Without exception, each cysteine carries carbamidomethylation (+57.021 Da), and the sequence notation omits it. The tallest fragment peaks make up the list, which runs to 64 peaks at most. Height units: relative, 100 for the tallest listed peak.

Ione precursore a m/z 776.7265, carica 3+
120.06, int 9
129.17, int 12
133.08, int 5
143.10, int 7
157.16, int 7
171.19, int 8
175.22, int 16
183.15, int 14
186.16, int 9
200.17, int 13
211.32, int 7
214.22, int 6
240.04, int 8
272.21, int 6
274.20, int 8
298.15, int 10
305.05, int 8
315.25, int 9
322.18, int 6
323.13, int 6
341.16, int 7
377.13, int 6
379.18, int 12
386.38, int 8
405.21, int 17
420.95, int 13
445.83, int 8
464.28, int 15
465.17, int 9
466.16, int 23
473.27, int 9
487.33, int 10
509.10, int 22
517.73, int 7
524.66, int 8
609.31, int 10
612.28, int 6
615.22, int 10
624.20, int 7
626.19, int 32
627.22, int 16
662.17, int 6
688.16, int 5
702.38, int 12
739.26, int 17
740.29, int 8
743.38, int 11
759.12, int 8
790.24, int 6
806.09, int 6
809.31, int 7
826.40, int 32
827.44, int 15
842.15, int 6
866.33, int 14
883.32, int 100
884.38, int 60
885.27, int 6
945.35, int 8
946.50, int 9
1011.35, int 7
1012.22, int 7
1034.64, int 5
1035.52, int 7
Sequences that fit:
1) KFEPLSSSSALVAQGSLCSGFR 0.99
Formula: C101H162N28O33S; Theoretical neutral mass: 2327.1580 Da; Precursor error: -0.1 ppm; Bonds covered: 12 of 21; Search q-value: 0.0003; Precursor neutral mass: 2327.158 Da; Order taken from the database: K1-E3, P4-L5, S7-A10, L11-A13, F21-R22
Explained peaks:
- immonium F, 120.06
- y(2), 322.18
- a(3), 377.13
- y(3), 379.18
- b(3), 405.21
- y(4), 466.16
- b(10)^2, 517.73
- b(5), 615.22
- y(5), 626.19
- y(5) iso1, 627.22
- b(6), 702.38
- y(6), 739.26
- y(6) iso1, 740.29
- b(15)-NH3^2 or b(15)-H2O^2, 743.38
- y(7)-NH3, 809.31
- y(7), 826.40
- y(7) iso1, 827.44
- y(8)-NH3, 866.33
- y(8), 883.32
- y(8) iso1, 884.38
- b(9)-H2O, 945.35
- b(9)-NH3, 946.50
- y(9), 1011.35

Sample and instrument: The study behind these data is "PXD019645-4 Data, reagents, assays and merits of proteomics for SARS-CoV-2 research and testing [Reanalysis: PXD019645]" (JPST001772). The digesting enzyme was trypsin. Instrument | Orbitrap Fusion Lumos. MS2 resolution: low (0.5 m/z tolerance).